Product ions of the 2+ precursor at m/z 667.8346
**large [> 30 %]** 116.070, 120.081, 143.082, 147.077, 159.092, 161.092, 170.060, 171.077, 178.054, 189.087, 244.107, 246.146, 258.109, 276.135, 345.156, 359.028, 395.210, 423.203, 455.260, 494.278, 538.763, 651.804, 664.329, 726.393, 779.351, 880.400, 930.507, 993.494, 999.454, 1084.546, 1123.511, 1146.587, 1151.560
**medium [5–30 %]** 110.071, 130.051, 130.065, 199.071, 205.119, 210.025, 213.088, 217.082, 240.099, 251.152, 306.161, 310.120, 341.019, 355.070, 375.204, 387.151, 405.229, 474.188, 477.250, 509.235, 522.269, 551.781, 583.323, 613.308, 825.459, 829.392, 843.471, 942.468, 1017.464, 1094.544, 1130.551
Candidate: STSESFIQHIVS
How sure: 99%
Modifications: none
Molecular formula: C58H91N15O21
Calculated mass: 1333.6514 Da
Precursor error: +2.4 ppm
Bond coverage: 7 of 11
Protein's organism: Homo sapiens
Residues the ladder does not order: S1-T2, S3-E4, F6-I7, V11-S12
Ions assigned: 110.071 -> imm(H) | 120.081 -> imm(F) | 161.092 -> a2 | 171.077 -> b2-18 | 189.087 -> b2 | 205.119 -> y2 | 258.109 -> b3-18 | 387.151 -> b4-18 | 455.260 -> y4 | 474.188 -> b5-18 | 509.235 -> b9^2 | 583.323 -> y5 | 825.459 -> y7-18 | 843.471 -> y7 | 880.400 -> b8 | 930.507 -> y8 | 999.454 -> b9-18 | 1017.464 -> b9 | 1130.551 -> b10 | 1146.587 -> y10

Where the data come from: The biological material was derived from Homo sapiens. Sample conditions: strain: HEK293T; material: cell lysate immunoprecipitate; genotype: overexpression of tagged ZMYND8, ubiquitin and SPOP. Digestion enzyme: trypsin. Analysis was carried out on LTQ Orbitrap Elite. Processing: isotope clusters collapsed and converted to charge 1; other peaks left as measured.